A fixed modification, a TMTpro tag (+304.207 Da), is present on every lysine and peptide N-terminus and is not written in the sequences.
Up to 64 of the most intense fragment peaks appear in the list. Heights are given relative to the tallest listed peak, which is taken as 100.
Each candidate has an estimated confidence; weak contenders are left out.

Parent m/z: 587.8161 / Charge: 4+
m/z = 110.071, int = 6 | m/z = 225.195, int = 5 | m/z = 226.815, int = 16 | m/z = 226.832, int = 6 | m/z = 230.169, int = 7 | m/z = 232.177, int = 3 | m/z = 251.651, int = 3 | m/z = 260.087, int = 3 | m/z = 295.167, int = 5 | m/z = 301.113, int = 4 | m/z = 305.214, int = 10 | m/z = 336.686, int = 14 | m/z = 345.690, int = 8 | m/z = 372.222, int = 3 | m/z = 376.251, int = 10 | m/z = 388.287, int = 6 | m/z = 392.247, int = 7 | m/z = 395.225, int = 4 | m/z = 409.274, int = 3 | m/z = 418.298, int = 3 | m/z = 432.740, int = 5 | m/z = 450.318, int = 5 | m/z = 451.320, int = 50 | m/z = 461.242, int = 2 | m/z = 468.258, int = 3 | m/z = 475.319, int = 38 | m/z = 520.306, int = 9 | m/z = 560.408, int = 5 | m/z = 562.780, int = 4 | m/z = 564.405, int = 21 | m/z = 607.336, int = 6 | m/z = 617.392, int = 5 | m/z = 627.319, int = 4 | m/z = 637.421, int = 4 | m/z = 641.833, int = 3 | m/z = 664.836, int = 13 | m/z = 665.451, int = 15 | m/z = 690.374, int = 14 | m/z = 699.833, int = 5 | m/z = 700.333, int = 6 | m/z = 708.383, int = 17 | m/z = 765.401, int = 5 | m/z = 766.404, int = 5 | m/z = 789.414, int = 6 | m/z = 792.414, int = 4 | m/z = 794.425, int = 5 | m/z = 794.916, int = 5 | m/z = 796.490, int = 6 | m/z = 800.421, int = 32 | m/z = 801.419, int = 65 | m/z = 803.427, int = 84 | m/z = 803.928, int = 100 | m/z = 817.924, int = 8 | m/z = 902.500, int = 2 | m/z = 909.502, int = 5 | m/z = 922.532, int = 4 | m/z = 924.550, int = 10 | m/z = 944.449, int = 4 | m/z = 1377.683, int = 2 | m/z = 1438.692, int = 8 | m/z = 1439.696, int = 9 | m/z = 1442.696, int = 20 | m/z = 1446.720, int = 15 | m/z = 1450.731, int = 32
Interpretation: SQSTVGAGDSMVGAMTLK [high]
Modified residues: only the fixed ones
Error: -0.8 ppm
Share of listed intensity explained: 21%
Precursor neutral mass: 2347.235 Da
Stretches of unproven order: V5-V12, G13-A14
Fragment ions:
m/z = 110.071, int = 6, ann = unknown | m/z = 225.195, int = 5, ann = unknown | m/z = 226.815, int = 16, ann = unknown | m/z = 226.832, int = 6, ann = unknown | m/z = 230.169, int = 7, ann = unknown | m/z = 232.177, int = 3, ann = unknown | m/z = 251.651, int = 3, ann = unknown | m/z = 260.087, int = 3, ann = unknown | m/z = 295.167, int = 5, ann = unknown | m/z = 301.113, int = 4, ann = unknown | m/z = 305.214, int = 10, ann = intact tag | m/z = 336.686, int = 14, ann = unknown | m/z = 345.690, int = 8, ann = unknown | m/z = 372.222, int = 3, ann = unknown | m/z = 376.251, int = 10, ann = unknown | m/z = 388.287, int = 6, ann = unknown | m/z = 392.247, int = 7, ann = b_1 | m/z = 395.225, int = 4, ann = unknown | m/z = 409.274, int = 3, ann = unknown | m/z = 418.298, int = 3, ann = unknown | m/z = 432.740, int = 5, ann = unknown | m/z = 450.318, int = 5, ann = unknown | m/z = 451.320, int = 50, ann = y_1 | m/z = 461.242, int = 2, ann = unknown | m/z = 468.258, int = 3, ann = unknown | m/z = 475.319, int = 38, ann = unknown | m/z = 520.306, int = 9, ann = b_2 | m/z = 560.408, int = 5, ann = unknown | m/z = 562.780, int = 4, ann = unknown | m/z = 564.405, int = 21, ann = y_2 | m/z = 607.336, int = 6, ann = b_3 | m/z = 617.392, int = 5, ann = unknown | m/z = 627.319, int = 4, ann = unknown | m/z = 637.421, int = 4, ann = unknown | m/z = 641.833, int = 3, ann = unknown | m/z = 664.836, int = 13, ann = unknown | m/z = 665.451, int = 15, ann = y_3 | m/z = 690.374, int = 14, ann = b_4-H2O | m/z = 699.833, int = 5, ann = unknown | m/z = 700.333, int = 6, ann = unknown | m/z = 708.383, int = 17, ann = b_4 | m/z = 765.401, int = 5, ann = unknown | m/z = 766.404, int = 5, ann = unknown | m/z = 789.414, int = 6, ann = unknown | m/z = 792.414, int = 4, ann = unknown | m/z = 794.425, int = 5, ann = unknown | m/z = 794.916, int = 5, ann = unknown | m/z = 796.490, int = 6, ann = y_4 | m/z = 800.421, int = 32, ann = unknown | m/z = 801.419, int = 65, ann = unknown | m/z = 803.427, int = 84, ann = unknown | m/z = 803.928, int = 100, ann = unknown | m/z = 817.924, int = 8, ann = unknown | m/z = 902.500, int = 2, ann = unknown | m/z = 909.502, int = 5, ann = unknown | m/z = 922.532, int = 4, ann = unknown | m/z = 924.550, int = 10, ann = y_6 | m/z = 944.449, int = 4, ann = unknown | m/z = 1377.683, int = 2, ann = unknown | m/z = 1438.692, int = 8, ann = unknown | m/z = 1439.696, int = 9, ann = unknown | m/z = 1442.696, int = 20, ann = unknown | m/z = 1446.720, int = 15, ann = unknown | m/z = 1450.731, int = 32, ann = unknown

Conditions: Digestion of the proteins employed trypsin. Data were collected on Orbitrap Fusion Lumos.